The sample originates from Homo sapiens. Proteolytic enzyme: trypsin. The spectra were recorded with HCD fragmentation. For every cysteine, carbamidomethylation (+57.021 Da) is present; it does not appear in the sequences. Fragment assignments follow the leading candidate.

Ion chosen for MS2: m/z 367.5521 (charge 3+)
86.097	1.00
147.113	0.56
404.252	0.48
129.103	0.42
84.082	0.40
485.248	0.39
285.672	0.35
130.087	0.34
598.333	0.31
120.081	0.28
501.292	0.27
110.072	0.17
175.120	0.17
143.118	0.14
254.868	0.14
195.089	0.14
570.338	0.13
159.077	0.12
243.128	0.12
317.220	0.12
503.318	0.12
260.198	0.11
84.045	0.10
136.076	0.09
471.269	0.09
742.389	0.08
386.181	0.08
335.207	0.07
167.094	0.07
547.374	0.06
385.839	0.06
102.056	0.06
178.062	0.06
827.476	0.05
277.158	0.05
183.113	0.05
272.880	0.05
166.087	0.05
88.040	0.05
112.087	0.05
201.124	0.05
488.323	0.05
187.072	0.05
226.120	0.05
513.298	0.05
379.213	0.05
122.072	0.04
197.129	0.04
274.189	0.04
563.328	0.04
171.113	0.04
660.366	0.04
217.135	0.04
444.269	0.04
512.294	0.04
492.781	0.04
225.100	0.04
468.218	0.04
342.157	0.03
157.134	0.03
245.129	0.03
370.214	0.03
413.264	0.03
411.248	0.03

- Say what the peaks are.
  147.11 y1 +K; 260.20 y2 +L; 317.22 y3 +G; 404.25 y4 +S; 503.32 y5 +V; 444.27 y8++ +RDI; 501.29 y9++ +N; 485.25 b4; 243.13 b4++; 598.33 b5 +I; 129.10 y1-H2O; 130.09 y1-NH3; 492.78 y9-NH3++; 468.22 b4-NH3; 570.34 a5; 143.12 internal GL-CO; 171.11 internal GL; 386.18 internal NRD; 84.08 Imm-K-NH3; 86.10 Imm-L/I; 88.04 Imm-D; 112.09 Imm-R-NH3

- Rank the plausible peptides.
  VNRDIVSGLK - 0.99

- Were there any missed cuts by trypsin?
  The number of missed sites is 1: after R3.

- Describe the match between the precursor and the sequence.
  The m/z calculates to 367.5523, so the error is -0.4 ppm.

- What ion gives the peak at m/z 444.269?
  m/z 444.269 is labelled y8++, which refers to the last 8 residues (RDIVSGLK), charge 2+.